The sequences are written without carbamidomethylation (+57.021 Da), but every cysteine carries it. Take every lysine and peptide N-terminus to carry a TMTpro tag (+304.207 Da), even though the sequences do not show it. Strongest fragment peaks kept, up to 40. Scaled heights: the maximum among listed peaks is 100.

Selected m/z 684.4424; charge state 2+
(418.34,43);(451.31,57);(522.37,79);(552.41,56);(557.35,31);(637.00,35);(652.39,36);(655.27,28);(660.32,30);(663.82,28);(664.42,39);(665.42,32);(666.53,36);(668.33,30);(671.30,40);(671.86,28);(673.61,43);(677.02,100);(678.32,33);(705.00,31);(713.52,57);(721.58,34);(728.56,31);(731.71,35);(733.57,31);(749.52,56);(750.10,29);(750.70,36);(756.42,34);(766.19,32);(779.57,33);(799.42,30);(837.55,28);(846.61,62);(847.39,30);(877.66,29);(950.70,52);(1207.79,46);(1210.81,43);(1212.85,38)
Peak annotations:
m/z 451.31: y1 +K
m/z 522.37: y2 +A
m/z 837.55: y5 +SLD
m/z 950.70: y6 +I
m/z 418.34: b1 +I
m/z 731.71: b4 +ISL
m/z 846.61: b5 +D
ID: IISLDAK (confidence 0.55); alternatively ILISDAK (confidence 0.40)
The evidence is split between these peptides.

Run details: The origin of the sample is Macaca mulatta. Sample conditions: run type: fraction series; material: seminal fluid; mixed conditions: pre-THC, moderate THC, heavy THC and post-discontinuation samples plus pooled reference. Proteolytic enzyme: trypsin. Which instrument? Orbitrap Fusion. MS2 resolution: low (0.5 m/z tolerance).